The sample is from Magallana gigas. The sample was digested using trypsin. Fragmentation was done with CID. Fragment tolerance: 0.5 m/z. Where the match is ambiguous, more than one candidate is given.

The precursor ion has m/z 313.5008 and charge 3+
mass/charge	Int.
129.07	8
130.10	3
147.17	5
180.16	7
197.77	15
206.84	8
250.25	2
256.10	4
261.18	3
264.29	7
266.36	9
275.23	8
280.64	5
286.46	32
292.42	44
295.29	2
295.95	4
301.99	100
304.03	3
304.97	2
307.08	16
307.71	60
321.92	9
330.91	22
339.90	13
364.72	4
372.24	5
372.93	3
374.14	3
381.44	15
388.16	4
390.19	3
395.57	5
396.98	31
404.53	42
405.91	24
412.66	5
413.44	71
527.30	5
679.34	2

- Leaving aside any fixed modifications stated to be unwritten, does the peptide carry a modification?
  Yes, the following: oxidation on M2.

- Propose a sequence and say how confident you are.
  IM[Oxidation]EHHKK, confident

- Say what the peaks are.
    147.17 y1
  206.84 y3^2+
  261.18 b2
  264.29 b4^2+
  275.23 y2 or y4^2+
  307.71 p-18^3+
  330.91 y5-18^2+
  339.90 y5^2+
  372.24 b3-18
  390.19 b3
  396.98 b6^2+
  413.44 y6^2+
  527.30 b4